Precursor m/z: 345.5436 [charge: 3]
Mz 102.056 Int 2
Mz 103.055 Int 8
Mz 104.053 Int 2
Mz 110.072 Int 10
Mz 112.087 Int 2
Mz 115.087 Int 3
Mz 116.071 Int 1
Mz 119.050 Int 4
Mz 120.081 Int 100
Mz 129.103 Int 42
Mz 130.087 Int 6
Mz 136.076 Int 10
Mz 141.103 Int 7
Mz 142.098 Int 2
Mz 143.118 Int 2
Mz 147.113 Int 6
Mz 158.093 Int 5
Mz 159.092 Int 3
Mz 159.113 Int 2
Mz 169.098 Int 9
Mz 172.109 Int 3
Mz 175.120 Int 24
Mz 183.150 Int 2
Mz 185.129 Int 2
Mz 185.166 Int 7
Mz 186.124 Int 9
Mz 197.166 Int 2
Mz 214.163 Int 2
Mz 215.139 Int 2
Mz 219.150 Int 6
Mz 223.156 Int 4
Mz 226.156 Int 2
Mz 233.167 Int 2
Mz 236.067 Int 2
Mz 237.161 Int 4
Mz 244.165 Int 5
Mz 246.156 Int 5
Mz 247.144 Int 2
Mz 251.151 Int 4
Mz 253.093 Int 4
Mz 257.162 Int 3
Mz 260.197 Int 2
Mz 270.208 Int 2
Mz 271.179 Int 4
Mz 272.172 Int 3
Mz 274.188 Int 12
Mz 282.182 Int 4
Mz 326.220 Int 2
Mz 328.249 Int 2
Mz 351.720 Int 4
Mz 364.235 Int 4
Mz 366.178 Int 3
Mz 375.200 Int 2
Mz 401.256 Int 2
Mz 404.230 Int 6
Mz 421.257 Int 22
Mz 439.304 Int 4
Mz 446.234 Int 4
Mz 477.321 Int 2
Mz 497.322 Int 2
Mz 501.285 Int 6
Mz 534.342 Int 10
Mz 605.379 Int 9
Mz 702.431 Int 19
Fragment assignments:
F immonium: 120.08
y1: 175.12
y3: 421.26
y6: 702.43
y2: 274.19
y4: 534.34
PA internal: 169.10
GK internal: 186.12
y5: 605.38
PA-CO internal: 141.10
FV-CO internal: 219.15
y3-NH3: 404.23
b5: 501.29
y1-NH3: 158.09
PAL internal: 282.18
y6^2: 351.72
y2-NH3: 257.16
KP internal: 226.16
FV internal: 247.14
R-NH3 immonium: 112.09
AL internal: 185.13
Match: FGKPALFVR - almost certain, 99%
Modifications: none
Molecular formula: C51H79N13O10
Calculated monoisotopic mass: 1033.6073 Da
Bonds covered: 6 of 8
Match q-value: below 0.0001
Precursor neutral mass: 1033.609 Da
Residues the ladder does not order: F1-K3

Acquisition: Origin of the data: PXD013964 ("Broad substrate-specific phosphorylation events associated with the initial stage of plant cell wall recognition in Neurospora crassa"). Organism: Neurospora crassa. The sample: strain: FGSC 2489; genotype: wild type; medium: Vogel's salts, pre-grown on 2% sucrose; treatment: cellobiose; dose: 0.5%; time: 2 minute. Protein cleavage by trypsin. Instrument used: Q Exactive.